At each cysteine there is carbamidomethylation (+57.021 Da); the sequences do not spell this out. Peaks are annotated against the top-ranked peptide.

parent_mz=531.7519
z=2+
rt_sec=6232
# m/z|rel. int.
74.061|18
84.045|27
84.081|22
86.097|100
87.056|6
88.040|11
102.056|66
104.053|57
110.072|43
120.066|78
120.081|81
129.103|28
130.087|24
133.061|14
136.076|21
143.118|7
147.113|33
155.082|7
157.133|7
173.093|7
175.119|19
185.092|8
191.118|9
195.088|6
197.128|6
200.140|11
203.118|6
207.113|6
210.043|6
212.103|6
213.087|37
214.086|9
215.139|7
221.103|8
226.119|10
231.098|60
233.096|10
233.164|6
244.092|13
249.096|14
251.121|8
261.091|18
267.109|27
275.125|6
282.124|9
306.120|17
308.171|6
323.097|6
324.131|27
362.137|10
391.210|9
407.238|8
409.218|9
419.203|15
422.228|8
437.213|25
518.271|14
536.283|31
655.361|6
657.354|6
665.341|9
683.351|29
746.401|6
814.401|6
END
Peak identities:
- 120.066: y(1)
- 267.109: b(2)
- 324.131: b(3)
- 437.213: b(4)
- 536.283: b(5)
- 683.351: b(6)
- 814.401: b(7)
- 231.098: y(2)-18
- 362.137: y(3)-18
- 249.096: b(2)-18
- 306.120: b(3)-18
- 419.203: b(4)-18
- 518.271: b(5)-18
- 665.341: b(6)-18
- 102.056: a(1)
- 409.218: a(4)
- 655.361: a(6)
- 195.088: HG internal
- 233.096: ME-28 internal
- 261.091: ME internal
- 308.171: HGL internal
- 407.238: HGLV internal
- 74.061: imm(T)
- 84.045: imm(E-18)
- 86.097: imm(L/I)
- 104.053: imm(M)
- 110.072: imm(H)
- 120.081: imm(F)
Best match: EHGLVFMET
Probability: 99%
Mods: none
Matched intensity: 66%
Species: Caenorhabditis elegans
Residues whose order the peaks leave open: E1-H2

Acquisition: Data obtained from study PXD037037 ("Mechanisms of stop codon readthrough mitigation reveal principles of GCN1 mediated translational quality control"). The study's record names Caenorhabditis elegans and Homo sapiens. The sample was digested using trypsin. Note that the data were acquired on Q Exactive HF with HCD fragmentation.